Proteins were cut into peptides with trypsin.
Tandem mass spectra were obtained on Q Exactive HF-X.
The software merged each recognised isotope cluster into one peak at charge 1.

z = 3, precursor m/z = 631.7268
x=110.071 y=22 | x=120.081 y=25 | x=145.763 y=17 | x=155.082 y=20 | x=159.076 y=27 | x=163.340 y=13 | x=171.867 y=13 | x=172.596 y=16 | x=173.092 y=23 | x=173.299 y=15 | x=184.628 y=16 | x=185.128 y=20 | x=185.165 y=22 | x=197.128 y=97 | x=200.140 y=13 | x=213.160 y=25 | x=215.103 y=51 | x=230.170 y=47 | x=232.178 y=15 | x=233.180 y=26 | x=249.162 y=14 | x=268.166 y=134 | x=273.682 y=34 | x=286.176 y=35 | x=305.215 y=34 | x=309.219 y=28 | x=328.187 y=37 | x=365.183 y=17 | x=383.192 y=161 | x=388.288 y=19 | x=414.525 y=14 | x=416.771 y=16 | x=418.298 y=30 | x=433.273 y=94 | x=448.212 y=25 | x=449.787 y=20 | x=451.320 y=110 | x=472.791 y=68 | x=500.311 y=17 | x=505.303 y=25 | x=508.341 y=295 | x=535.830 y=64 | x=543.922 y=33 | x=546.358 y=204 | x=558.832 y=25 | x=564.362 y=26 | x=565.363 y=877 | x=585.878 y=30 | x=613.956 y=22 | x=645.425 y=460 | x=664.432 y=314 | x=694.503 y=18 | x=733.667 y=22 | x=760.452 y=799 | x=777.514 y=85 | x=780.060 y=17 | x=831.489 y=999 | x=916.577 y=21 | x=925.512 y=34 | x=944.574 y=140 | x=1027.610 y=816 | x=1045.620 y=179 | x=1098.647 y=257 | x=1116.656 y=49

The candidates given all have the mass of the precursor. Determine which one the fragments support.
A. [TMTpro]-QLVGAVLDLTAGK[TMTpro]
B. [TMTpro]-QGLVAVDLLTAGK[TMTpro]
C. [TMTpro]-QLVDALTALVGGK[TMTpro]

The answer is C.

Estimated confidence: firm, 99%
Matched peaks: internal-TA-H2O at 155.082, internal-TA at 173.092, internal-AL at 185.128, internal-LV-CO at 185.165, internal-LV at 213.160, internal-VD at 215.103, internal-ALT-H2O at 268.166, internal-ALT at 286.176, cleaved tag at 305.215, internal-LVD at 328.187, b1 at 433.273, y1 at 451.320, y2 at 508.341, b2 at 546.358, y3 at 565.363, b3 at 645.425, y4 at 664.432, b4 at 760.452, y5 at 777.514, b5 at 831.489, a6 at 916.577, b6 at 944.574, b7-H2O at 1027.610, b7 at 1045.620, b8-H2O at 1098.647, b8 at 1116.656